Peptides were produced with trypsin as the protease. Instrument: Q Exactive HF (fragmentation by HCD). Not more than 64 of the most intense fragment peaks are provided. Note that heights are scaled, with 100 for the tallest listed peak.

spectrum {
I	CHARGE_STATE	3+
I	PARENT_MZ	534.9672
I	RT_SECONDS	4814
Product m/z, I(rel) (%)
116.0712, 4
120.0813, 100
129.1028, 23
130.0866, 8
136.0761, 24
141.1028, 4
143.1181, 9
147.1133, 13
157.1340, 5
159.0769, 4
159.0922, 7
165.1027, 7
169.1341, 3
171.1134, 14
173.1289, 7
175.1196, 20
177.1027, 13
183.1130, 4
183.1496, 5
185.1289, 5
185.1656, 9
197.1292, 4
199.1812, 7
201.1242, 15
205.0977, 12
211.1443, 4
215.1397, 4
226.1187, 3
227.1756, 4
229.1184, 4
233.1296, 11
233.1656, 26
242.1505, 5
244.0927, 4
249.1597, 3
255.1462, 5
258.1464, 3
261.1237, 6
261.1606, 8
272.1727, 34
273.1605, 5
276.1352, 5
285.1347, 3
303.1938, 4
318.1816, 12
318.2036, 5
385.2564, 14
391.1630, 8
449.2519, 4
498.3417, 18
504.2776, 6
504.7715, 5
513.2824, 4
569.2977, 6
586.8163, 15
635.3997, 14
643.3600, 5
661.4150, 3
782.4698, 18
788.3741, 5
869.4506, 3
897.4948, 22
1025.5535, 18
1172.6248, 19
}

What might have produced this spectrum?
IGFIFQDFHLIPR
ID confidence: confident, 99%

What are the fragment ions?
120.0813 F immonium; 143.1181 a2; 171.1134 b2; 175.1196 y1; 177.1027 internal GF-CO; 183.1496 internal IP-CO; 199.1812 internal LI-CO; 205.0977 internal GF; 211.1443 internal IP; 227.1756 internal LI; 233.1656 internal FI-CO; 244.0927 internal QD; 255.1462 y2-NH3; 261.1606 internal FI; 272.1727 y2; 276.1352 internal FQ; 285.1347 internal FH; 318.1816 b3; 318.2036 y5++; 385.2564 y3; 391.1630 internal FQD; 449.2519 y7++; 498.3417 y4; 504.2776 y8-H2O++; 504.7715 y8-NH3++; 513.2824 y8++; 586.8163 y9++; 635.3997 y5; 643.3600 y10++; 782.4698 y6; 897.4948 y7; 1025.5535 y8; 1172.6248 y9

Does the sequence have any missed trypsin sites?
The peptide contains none.

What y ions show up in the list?
y1, y2, y3, y4, y5, y6, y7, y8, y9 and y10.

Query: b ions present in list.
b2 and b3.